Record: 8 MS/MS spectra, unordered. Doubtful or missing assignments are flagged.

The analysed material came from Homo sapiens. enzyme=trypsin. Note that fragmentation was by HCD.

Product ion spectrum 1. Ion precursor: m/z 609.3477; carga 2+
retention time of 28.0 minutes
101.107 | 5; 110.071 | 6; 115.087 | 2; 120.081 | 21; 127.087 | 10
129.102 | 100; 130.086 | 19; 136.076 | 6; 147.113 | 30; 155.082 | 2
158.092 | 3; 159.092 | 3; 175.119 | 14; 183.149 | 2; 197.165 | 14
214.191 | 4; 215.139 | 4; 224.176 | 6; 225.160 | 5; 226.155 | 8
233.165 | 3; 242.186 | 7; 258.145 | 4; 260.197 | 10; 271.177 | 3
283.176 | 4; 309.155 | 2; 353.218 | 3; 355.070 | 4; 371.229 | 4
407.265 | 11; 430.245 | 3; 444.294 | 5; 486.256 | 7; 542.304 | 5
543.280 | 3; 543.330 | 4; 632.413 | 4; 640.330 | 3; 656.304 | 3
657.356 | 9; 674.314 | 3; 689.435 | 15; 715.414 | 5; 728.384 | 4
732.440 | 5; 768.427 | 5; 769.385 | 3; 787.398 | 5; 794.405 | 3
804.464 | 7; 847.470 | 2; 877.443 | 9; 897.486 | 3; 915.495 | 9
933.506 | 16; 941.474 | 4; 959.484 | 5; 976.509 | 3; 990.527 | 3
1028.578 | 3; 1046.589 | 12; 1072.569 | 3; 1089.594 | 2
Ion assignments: 147.113 is y1, 260.197 is y2, 407.265 is y3, 732.440 is y6, 847.470 is y7, 976.509 is y8, 1089.594 is y9, 242.186 is b2, 371.229 is b3, 486.256 is b4, 543.280 is b5, 640.330 is b6, 129.102 is y1-H2O, 130.086 is y1-NH3, 715.414 is y6-NH3, 959.484 is y8-NH3, 1072.569 is y9-NH3, 224.176 is b2-H2O, 225.160 is b2-NH3, 353.218 is b3-H2O, 794.405 is b7-NH3, 941.474 is b8-NH3, 101.107 is a1, 214.191 is a2, 120.081 is immonium F
Possible peptides:
1) KLEDGPK(+43.01)FLK (fair)
2) (+43.01)-KLEDGPKFLK (speculative)
Measured neutral mass: 1216.681 Da

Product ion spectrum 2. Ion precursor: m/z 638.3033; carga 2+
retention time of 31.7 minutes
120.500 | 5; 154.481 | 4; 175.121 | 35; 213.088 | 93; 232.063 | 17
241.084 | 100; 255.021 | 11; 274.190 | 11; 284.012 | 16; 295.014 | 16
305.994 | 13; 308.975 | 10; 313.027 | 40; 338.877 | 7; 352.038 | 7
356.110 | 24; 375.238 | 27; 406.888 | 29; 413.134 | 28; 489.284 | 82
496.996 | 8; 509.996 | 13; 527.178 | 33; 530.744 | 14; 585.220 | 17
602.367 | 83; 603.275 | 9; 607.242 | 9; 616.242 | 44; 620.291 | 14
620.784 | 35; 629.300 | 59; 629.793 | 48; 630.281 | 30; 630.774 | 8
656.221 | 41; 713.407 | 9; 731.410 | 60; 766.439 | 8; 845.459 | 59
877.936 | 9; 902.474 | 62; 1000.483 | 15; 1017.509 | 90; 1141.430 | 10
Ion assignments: 175.121 is y1, 274.190 is y2, 375.238 is y3, 489.284 is y4, 602.367 is y5, 731.410 is y6, 845.459 is y7, 902.474 is y8, 713.407 is y6-H2O, 629.300 is precursor-H2O++, 629.793 is precursor-NH3++
Possible peptides:
1) (+43.01)-TDNGNELNTVR (firm)
Elemental formula: C49H82N18O22; Precursor mass error: +5.4 ppm; Explained intensity: 39%; Organism: Homo sapiens; Measured neutral mass: 1274.592 Da; Residues the ladder does not order: T1-N3

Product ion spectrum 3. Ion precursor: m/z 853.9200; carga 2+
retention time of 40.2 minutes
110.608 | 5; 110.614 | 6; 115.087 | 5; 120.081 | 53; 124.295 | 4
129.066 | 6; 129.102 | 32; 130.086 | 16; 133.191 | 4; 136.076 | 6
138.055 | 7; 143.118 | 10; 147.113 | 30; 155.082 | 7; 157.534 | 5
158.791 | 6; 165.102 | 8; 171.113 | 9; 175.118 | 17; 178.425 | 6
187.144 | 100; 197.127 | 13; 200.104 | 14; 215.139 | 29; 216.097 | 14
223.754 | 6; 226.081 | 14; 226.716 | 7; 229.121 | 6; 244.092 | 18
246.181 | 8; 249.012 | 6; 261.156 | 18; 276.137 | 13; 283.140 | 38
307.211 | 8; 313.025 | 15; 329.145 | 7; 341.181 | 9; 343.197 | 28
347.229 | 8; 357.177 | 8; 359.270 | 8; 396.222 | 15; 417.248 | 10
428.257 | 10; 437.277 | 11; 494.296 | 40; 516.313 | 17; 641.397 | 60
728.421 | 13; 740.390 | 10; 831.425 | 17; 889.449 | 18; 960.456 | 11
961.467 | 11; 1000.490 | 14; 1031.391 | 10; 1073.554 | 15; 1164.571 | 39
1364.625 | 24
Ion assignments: 147.113 is y1, 246.181 is y2, 641.397 is y6, 1164.571 is y10, 215.139 is b2, 343.197 is b3, 129.102 is y1-H2O, 130.086 is y1-NH3, 197.127 is b2-H2O, 396.222 is b4-H2O, 187.144 is a2, 155.082 is internal PG, 200.104 is internal QA, 283.140 is internal PGQ, 329.145 is internal QAE, 120.081 is immonium F
Possible peptides:
1) TIQAEFQ(+0.98)C(+57.02)SPGQIVK (good)
Elemental formula: C74H119N19O25S; Precursor mass error: -5.3 ppm; Explained intensity: 50%; Organism: Homo sapiens; Measured neutral mass: 1705.825 Da; Residues the ladder does not order: T1-I2, A4-E5, F6-S9, P10-I13

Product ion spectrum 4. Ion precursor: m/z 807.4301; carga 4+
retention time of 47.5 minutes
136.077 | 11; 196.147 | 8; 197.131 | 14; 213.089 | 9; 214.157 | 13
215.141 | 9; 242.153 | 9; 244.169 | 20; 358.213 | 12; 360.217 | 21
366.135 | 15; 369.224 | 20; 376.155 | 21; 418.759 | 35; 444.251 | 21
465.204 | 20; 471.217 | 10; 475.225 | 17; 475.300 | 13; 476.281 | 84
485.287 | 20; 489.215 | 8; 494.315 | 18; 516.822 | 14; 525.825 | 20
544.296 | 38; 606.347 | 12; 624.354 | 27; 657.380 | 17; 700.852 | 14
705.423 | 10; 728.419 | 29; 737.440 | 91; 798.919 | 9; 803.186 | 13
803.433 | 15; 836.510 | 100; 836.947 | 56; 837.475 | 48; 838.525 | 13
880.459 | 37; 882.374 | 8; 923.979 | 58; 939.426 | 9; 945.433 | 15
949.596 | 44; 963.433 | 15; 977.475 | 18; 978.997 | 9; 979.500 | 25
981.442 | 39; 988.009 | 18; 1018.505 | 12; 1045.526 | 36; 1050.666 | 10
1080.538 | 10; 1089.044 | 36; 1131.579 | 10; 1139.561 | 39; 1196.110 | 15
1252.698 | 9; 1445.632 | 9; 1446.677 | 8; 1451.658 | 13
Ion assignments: 494.315 is y4, 836.947 is y14++, 880.459 is y15++, 923.979 is y16++, 988.009 is y17++, 1045.526 is y18++, 1089.044 is y19++, 1139.561 is y20++, 1196.110 is y21++, 624.354 is b6, 737.440 is b7, 369.224 is b7++, 836.510 is b8, 418.759 is b8++, 949.596 is b9, 475.300 is b9++, 525.825 is b10++, 1252.698 is b12, 978.997 is y17-H2O++, 979.500 is y17-NH3++, 606.347 is b6-H2O, 360.217 is b7-H2O++, 516.822 is b10-H2O++, 197.131 is internal TL-H2O, 215.141 is internal TL
Possible peptides:
1) RPTPATLVLTSDQSSPEIDEDRIPNPHLK (good)
Elemental formula: C139H228N40O48; Precursor mass error: +8.8 ppm; Explained intensity: 53%; Organism: Homo sapiens; Measured neutral mass: 3225.691 Da; Residues the ladder does not order: R1-T6, P16-N25, P26-K29

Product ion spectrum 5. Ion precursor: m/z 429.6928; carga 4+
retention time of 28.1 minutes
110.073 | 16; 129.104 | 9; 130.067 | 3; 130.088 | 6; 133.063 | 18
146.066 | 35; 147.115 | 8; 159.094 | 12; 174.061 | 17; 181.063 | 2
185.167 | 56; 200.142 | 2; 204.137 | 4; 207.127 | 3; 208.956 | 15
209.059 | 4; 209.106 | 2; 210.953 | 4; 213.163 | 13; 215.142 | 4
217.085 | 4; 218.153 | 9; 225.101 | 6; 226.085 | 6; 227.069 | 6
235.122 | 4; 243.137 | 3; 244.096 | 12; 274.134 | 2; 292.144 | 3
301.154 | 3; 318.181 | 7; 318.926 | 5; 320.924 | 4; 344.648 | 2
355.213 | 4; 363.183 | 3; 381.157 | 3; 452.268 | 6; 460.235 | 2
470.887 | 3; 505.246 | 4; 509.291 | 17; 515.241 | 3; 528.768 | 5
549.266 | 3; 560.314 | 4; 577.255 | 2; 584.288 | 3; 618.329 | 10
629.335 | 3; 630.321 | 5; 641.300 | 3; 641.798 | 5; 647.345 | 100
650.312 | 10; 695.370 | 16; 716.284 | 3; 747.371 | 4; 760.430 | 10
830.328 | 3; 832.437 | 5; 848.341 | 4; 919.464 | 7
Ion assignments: 147.115 is y1, 218.153 is y2, 355.213 is y3, 452.268 is y4, 509.291 is y5, 695.370 is y6, 832.437 is y7, 919.464 is y8, 460.235 is y8++, 528.768 is y9++, 650.312 is y11++, 174.061 is b1, 129.104 is y1-H2O, 130.088 is y1-NH3, 200.142 is y2-H2O, 584.288 is y10-H2O++, 641.300 is y11-H2O++, 641.798 is y11-NH3++, 146.066 is a1, 292.144 is internal GPH, 363.183 is internal GPHA, 381.157 is internal NEH, 110.073 is immonium H, 159.094 is immonium W
Possible peptides:
1) (+42.01)-MDQNEHSHWGPHAK (firm)
Elemental formula: C73H102N24O23S; Precursor mass error: +8.8 ppm; Explained intensity: 37%; Organism: Homo sapiens; Measured neutral mass: 1714.742 Da; Residues the ladder does not order: D2-Q3, N4-E5

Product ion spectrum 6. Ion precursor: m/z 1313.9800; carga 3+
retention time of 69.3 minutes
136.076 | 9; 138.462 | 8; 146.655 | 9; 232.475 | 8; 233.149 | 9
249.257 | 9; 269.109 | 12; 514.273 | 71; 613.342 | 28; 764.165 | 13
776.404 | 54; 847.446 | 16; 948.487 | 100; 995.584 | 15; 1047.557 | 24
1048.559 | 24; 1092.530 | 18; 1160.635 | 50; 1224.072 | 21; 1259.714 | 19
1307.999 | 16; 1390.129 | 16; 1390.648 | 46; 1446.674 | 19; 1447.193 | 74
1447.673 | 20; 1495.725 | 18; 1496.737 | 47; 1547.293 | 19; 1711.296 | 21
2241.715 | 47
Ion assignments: 514.273 is y5, 613.342 is y6, 776.404 is y7, 847.446 is y8, 948.487 is y9, 1047.557 is y10, 1160.635 is y11, 1259.714 is y12, 1092.530 is b20++, 1390.129 is b25++, 1446.674 is b26++, 136.076 is immonium Y, 1048.559 is y10 isotope
Possible peptides:
1) VSYGIGDEEHDQEGRVIVAEFDSFVLVTAYVPNAGR via the M+1 peak (good)
Elemental formula: C175H264N46O58; Explained intensity: 52%; Organism: Homo sapiens; Measured neutral mass: 3938.918 Da (M+1 peak); Residues the ladder does not order: V1-E20, F21-F24, P32-R36

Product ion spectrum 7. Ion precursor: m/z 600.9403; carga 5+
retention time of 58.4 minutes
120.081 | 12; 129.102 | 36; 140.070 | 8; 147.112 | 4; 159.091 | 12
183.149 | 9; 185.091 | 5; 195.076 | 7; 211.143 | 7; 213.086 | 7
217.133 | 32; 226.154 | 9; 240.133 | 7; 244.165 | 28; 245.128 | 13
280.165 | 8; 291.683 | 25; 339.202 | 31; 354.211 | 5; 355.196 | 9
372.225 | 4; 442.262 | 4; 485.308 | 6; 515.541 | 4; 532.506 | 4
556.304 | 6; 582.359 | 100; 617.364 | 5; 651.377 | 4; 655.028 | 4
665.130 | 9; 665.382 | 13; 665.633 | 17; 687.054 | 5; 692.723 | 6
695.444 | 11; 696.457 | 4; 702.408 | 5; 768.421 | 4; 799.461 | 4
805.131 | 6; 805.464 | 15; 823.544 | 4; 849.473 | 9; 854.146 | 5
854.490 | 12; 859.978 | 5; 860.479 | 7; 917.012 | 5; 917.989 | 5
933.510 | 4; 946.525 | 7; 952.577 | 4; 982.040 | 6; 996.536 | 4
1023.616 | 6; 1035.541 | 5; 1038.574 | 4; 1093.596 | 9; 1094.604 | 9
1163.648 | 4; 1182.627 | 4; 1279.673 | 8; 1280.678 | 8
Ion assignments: 147.112 is y1, 244.165 is y2, 372.225 is y3, 485.308 is y4, 582.359 is y5, 291.683 is y5++, 695.444 is y6, 823.544 is y7, 952.577 is y8, 1023.616 is y9, 805.131 is y19+++, 854.146 is y20+++, 129.102 is y1-H2O, 226.154 is y2-H2O, 354.211 is y3-H2O, 355.196 is y3-NH3, 617.364 is y11-NH3++, 213.086 is b2-H2O, 339.202 is internal PLQ, 442.262 is internal AEKI, 799.461 is internal PFWVRL, 120.081 is immonium F, 159.091 is immonium W, 805.464 is y19+++ isotope
Possible peptides:
1) ETLPFWVRLFFWKQVAEKIPLQPK (good)
Elemental formula: C149H222N34O32; Precursor mass error: -4.6 ppm; Explained intensity: 54%; Organism: Homo sapiens; Measured neutral mass: 2999.665 Da; Residues the ladder does not order: E1-P4, W6-V15

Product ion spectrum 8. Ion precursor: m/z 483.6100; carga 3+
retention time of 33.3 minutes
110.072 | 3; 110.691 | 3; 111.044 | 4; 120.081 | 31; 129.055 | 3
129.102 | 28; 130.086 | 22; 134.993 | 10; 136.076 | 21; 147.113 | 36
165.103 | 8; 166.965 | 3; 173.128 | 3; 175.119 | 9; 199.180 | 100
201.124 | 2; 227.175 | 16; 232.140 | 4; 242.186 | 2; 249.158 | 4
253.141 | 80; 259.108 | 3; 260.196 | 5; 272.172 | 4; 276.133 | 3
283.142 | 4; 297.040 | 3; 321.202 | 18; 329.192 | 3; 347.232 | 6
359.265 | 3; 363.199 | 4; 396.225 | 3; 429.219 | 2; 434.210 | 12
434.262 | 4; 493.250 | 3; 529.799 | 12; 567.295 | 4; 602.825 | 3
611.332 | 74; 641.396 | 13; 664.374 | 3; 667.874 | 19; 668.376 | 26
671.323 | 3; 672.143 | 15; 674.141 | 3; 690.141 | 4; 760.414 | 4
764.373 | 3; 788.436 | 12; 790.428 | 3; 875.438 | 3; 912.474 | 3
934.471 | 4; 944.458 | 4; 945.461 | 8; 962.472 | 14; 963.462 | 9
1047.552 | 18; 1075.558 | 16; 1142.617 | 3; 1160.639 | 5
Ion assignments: 147.113 is y1, 260.196 is y2, 347.232 is y3, 434.262 is y4, 529.799 is y10++, 611.332 is y11++, 667.874 is y12++, 227.175 is b2, 129.102 is y1-H2O, 130.086 is y1-NH3, 242.186 is y2-H2O, 602.825 is y11-NH3++, 199.180 is a2, 173.128 is internal TV-CO, 201.124 is internal TV, 136.076 is immonium Y, 668.376 is y12++ isotope
Possible peptides:
1) LLYNRPGTVSSLK via the M+1 peak (good)
Elemental formula: C65H110N18O19; Explained intensity: 50%; Organism: Homo sapiens; Measured neutral mass: 1447.808 Da (M+1 peak); Residues the ladder does not order: N4-V9